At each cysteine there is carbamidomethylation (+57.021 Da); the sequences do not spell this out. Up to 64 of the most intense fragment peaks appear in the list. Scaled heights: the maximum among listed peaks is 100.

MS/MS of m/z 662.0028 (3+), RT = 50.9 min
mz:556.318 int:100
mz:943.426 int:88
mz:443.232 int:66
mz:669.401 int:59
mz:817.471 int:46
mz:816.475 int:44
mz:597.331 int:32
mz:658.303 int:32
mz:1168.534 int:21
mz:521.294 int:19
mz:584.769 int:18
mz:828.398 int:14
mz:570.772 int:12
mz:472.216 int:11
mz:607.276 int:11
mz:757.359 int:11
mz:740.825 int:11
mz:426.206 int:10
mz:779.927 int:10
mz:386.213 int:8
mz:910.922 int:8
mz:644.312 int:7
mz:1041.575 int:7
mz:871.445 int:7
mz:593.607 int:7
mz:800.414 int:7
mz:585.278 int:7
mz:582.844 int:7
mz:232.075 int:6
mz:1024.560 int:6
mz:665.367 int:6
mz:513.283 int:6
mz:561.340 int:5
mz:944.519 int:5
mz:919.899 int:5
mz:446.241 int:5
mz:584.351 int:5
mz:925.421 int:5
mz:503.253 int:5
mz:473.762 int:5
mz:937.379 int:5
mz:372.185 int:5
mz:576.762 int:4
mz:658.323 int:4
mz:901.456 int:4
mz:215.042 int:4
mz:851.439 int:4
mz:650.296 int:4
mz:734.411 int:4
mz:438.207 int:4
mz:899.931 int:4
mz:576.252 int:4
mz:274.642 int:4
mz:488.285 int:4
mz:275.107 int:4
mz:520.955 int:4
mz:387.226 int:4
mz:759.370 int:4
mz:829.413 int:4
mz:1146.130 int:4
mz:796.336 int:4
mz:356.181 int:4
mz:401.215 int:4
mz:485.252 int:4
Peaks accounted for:
386.21 → y4
443.23 → y5 +G
556.32 → y6 +I
669.40 → y7 +I
816.48 → y8 +F
944.52 → y9 +Q
1041.58 → y10 +P
521.29 → y10++
597.33 → b5
757.36 → b6 +C
828.40 → b7 +A
943.43 → b8 +D
472.22 → b8++
1168.53 → b10 +PQ
584.77 → b10++
658.30 → b11++ +F
426.21 → y5-NH3
1024.56 → y10-NH3
925.42 → b8-H2O
576.25 → b10-NH3++
232.08 → int CA
817.47 → y8 isotope
Match: RPTEICADPQFIIGGAT[Dehydrated]R
Reliability: 0.85
Mods: dehydration on T17 | Formula: C86H138N26O26S | Mass error: -6.6 ppm | Share of listed intensity explained: 73% | Bonds covered: 10 of 17 | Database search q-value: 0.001 | From protein: Calpain-2 catalytic subunit (CAPN2, P17655) | Protein positions: 77-94 | Neutral mass: 1982.987 Da | Order not shown by the fragments: R1-I5, G15-R18

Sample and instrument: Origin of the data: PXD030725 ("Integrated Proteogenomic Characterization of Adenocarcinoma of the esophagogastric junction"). Organism: Homo sapiens. Conditions of this sample: material: esophagogastric junction tissue. The proteins underwent trypsin digestion. Recorded on autoflex.